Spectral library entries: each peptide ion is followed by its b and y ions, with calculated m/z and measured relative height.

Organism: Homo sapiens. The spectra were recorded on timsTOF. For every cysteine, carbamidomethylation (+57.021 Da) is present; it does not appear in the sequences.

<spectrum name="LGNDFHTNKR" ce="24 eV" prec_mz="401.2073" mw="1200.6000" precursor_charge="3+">
<peakList>
  <pt mz="303.214" intensity="25" assignment="y2"/>
  <pt mz="328.185" intensity="14" assignment="y5^2"/>
  <pt mz="400.183" intensity="22" assignment="b4"/>
  <pt mz="401.720" intensity="39" assignment="y6^2"/>
  <pt mz="417.257" intensity="19" assignment="y3"/>
  <pt mz="459.233" intensity="54" assignment="y7^2"/>
  <pt mz="516.255" intensity="74" assignment="y8^2"/>
  <pt mz="518.305" intensity="60" assignment="y4"/>
  <pt mz="544.765" intensity="100" assignment="y9^2"/>
  <pt mz="655.363" intensity="6" assignment="y5"/>
  <pt mz="802.432" intensity="14" assignment="y6"/>
  <pt mz="917.459" intensity="5" assignment="y7"/>
</peakList>
</spectrum>

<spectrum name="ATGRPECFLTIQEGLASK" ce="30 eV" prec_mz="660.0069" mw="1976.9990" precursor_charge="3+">
<peakList>
  <pt mz="418.266" intensity="60" assignment="y4"/>
  <pt mz="423.240" intensity="53" assignment="y8^2"/>
  <pt mz="460.208" intensity="100" assignment="b8^2"/>
  <pt mz="475.287" intensity="34" assignment="y5"/>
  <pt mz="567.274" intensity="42" assignment="b10^2"/>
  <pt mz="604.330" intensity="52" assignment="y6"/>
  <pt mz="612.310" intensity="46" assignment="b6"/>
  <pt mz="623.816" intensity="45" assignment="b11^2"/>
  <pt mz="732.389" intensity="47" assignment="y7"/>
  <pt mz="752.367" intensity="47" assignment="b13^2"/>
  <pt mz="772.341" intensity="11" assignment="b7"/>
  <pt mz="845.473" intensity="27" assignment="y8"/>
  <pt mz="872.938" intensity="33" assignment="b16^2"/>
  <pt mz="903.464" intensity="28" assignment="y16^2"/>
  <pt mz="919.409" intensity="47" assignment="b8"/>
  <pt mz="946.520" intensity="70" assignment="y9"/>
  <pt mz="1032.493" intensity="30" assignment="b9"/>
  <pt mz="1059.604" intensity="14" assignment="y10"/>
  <pt mz="1133.541" intensity="19" assignment="b10"/>
</peakList>
</spectrum>

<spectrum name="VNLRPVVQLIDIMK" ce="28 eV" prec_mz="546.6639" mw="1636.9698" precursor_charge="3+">
<peakList>
  <pt mz="278.153" intensity="70" assignment="y2"/>
  <pt mz="340.216" intensity="100" assignment="b6^2"/>
  <pt mz="389.750" intensity="66" assignment="b7^2"/>
  <pt mz="391.237" intensity="37" assignment="y3"/>
  <pt mz="453.780" intensity="65" assignment="b8^2"/>
  <pt mz="506.264" intensity="59" assignment="y4"/>
  <pt mz="580.357" intensity="38" assignment="b5"/>
  <pt mz="619.348" intensity="97" assignment="y5"/>
  <pt mz="656.394" intensity="68" assignment="y11^2"/>
  <pt mz="679.425" intensity="59" assignment="b6"/>
  <pt mz="712.937" intensity="80" assignment="y12^2"/>
  <pt mz="732.432" intensity="48" assignment="y6"/>
  <pt mz="769.958" intensity="75" assignment="y13^2"/>
  <pt mz="778.493" intensity="62" assignment="b7"/>
  <pt mz="860.491" intensity="46" assignment="y7"/>
  <pt mz="959.559" intensity="58" assignment="y8"/>
  <pt mz="1019.636" intensity="59" assignment="b9"/>
  <pt mz="1155.681" intensity="20" assignment="y10"/>
  <pt mz="1491.872" intensity="22" assignment="b13"/>
</peakList>
</spectrum>

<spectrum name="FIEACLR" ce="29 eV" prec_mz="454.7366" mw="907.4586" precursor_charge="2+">
<peakList>
  <pt mz="261.160" intensity="18" assignment="b2"/>
  <pt mz="288.203" intensity="17" assignment="y2"/>
  <pt mz="390.202" intensity="30" assignment="b3"/>
  <pt mz="448.234" intensity="31" assignment="y3"/>
  <pt mz="519.271" intensity="31" assignment="y4"/>
  <pt mz="648.313" intensity="100" assignment="y5"/>
  <pt mz="761.397" intensity="45" assignment="y6"/>
</peakList>
</spectrum>

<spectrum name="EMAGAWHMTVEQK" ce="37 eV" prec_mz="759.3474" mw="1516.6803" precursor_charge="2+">
<peakList>
  <pt mz="275.171" intensity="100" assignment="y2"/>
  <pt mz="460.186" intensity="85" assignment="b5"/>
  <pt mz="503.282" intensity="85" assignment="y4"/>
  <pt mz="604.330" intensity="50" assignment="y5"/>
  <pt mz="872.429" intensity="44" assignment="y7"/>
  <pt mz="1058.509" intensity="52" assignment="y8"/>
  <pt mz="1129.546" intensity="40" assignment="y9"/>
  <pt mz="1243.523" intensity="57" assignment="b11"/>
  <pt mz="1371.582" intensity="74" assignment="b12"/>
</peakList>
</spectrum>

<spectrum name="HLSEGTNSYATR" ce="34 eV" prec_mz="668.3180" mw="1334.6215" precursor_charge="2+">
<peakList>
  <pt mz="251.150" intensity="86" assignment="b2"/>
  <pt mz="338.182" intensity="34" assignment="b3"/>
  <pt mz="467.225" intensity="21" assignment="b4"/>
  <pt mz="524.246" intensity="19" assignment="b5"/>
  <pt mz="711.342" intensity="22" assignment="y6"/>
  <pt mz="812.390" intensity="36" assignment="y7"/>
  <pt mz="869.411" intensity="16" assignment="y8"/>
  <pt mz="998.454" intensity="20" assignment="y9"/>
  <pt mz="1085.486" intensity="100" assignment="y10"/>
  <pt mz="1198.570" intensity="28" assignment="y11"/>
</peakList>
</spectrum>

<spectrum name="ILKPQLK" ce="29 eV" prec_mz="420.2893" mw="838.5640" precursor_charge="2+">
<peakList>
  <pt mz="260.197" intensity="30" assignment="y2"/>
  <pt mz="388.255" intensity="18" assignment="y3"/>
  <pt mz="485.308" intensity="49" assignment="y4"/>
  <pt mz="580.382" intensity="10" assignment="b5"/>
  <pt mz="613.403" intensity="100" assignment="y5"/>
  <pt mz="726.487" intensity="80" assignment="y6"/>
</peakList>
</spectrum>

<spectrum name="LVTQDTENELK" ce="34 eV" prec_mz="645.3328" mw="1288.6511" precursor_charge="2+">
<peakList>
  <pt mz="314.207" intensity="56" assignment="b3"/>
  <pt mz="442.266" intensity="57" assignment="b4"/>
  <pt mz="503.282" intensity="59" assignment="y4"/>
  <pt mz="557.293" intensity="40" assignment="b5"/>
  <pt mz="632.325" intensity="82" assignment="y5"/>
  <pt mz="733.373" intensity="46" assignment="y6"/>
  <pt mz="848.400" intensity="42" assignment="y7"/>
  <pt mz="976.458" intensity="28" assignment="y8"/>
  <pt mz="1077.506" intensity="100" assignment="y9"/>
</peakList>
</spectrum>

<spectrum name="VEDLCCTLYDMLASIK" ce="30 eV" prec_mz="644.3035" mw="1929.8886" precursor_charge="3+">
<peakList>
  <pt mz="344.145" intensity="46" assignment="b3"/>
  <pt mz="347.229" intensity="43" assignment="y3"/>
  <pt mz="418.266" intensity="50" assignment="y4"/>
  <pt mz="457.229" intensity="25" assignment="b4"/>
  <pt mz="470.744" intensity="50" assignment="y8^2"/>
  <pt mz="527.286" intensity="55" assignment="y9^2"/>
  <pt mz="531.350" intensity="61" assignment="y5"/>
  <pt mz="657.825" intensity="30" assignment="y11^2"/>
  <pt mz="662.391" intensity="27" assignment="y6"/>
  <pt mz="737.841" intensity="100" assignment="y12^2"/>
  <pt mz="777.417" intensity="29" assignment="y7"/>
  <pt mz="878.338" intensity="19" assignment="b7"/>
  <pt mz="940.481" intensity="33" assignment="y8"/>
  <pt mz="991.422" intensity="46" assignment="b8"/>
  <pt mz="1053.565" intensity="38" assignment="y9"/>
  <pt mz="1154.613" intensity="21" assignment="y10"/>
  <pt mz="1269.513" intensity="37" assignment="b10"/>
  <pt mz="1314.643" intensity="24" assignment="y11"/>
</peakList>
</spectrum>

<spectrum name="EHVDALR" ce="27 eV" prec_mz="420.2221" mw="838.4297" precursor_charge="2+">
<peakList>
  <pt mz="267.109" intensity="95" assignment="b2"/>
  <pt mz="288.203" intensity="39" assignment="y2"/>
  <pt mz="359.240" intensity="47" assignment="y3"/>
  <pt mz="366.177" intensity="100" assignment="b3"/>
  <pt mz="474.267" intensity="95" assignment="y4"/>
  <pt mz="481.204" intensity="83" assignment="b4"/>
  <pt mz="573.336" intensity="65" assignment="y5"/>
  <pt mz="665.325" intensity="55" assignment="b6"/>
  <pt mz="710.394" intensity="35" assignment="y6"/>
</peakList>
</spectrum>

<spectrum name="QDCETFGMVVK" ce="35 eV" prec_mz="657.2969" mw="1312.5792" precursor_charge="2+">
<peakList>
  <pt mz="244.093" intensity="30" assignment="b2"/>
  <pt mz="246.181" intensity="20" assignment="y2"/>
  <pt mz="345.250" intensity="40" assignment="y3"/>
  <pt mz="404.123" intensity="32" assignment="b3"/>
  <pt mz="476.290" intensity="36" assignment="y4"/>
  <pt mz="533.312" intensity="100" assignment="y5"/>
  <pt mz="634.214" intensity="27" assignment="b5"/>
  <pt mz="680.380" intensity="79" assignment="y6"/>
  <pt mz="781.428" intensity="39" assignment="y7"/>
  <pt mz="838.304" intensity="19" assignment="b7"/>
  <pt mz="910.470" intensity="11" assignment="y8"/>
  <pt mz="969.344" intensity="15" assignment="b8"/>
  <pt mz="1070.501" intensity="38" assignment="y9"/>
  <pt mz="1167.481" intensity="17" assignment="b10"/>
  <pt mz="1185.528" intensity="13" assignment="y10"/>
</peakList>
</spectrum>

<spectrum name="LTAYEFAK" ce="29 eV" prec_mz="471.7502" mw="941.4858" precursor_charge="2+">
<peakList>
  <pt mz="218.150" intensity="22" assignment="y2"/>
  <pt mz="365.218" intensity="40" assignment="y3"/>
  <pt mz="494.261" intensity="24" assignment="y4"/>
  <pt mz="657.324" intensity="66" assignment="y5"/>
  <pt mz="728.361" intensity="100" assignment="y6"/>
  <pt mz="829.409" intensity="22" assignment="y7"/>
</peakList>
</spectrum>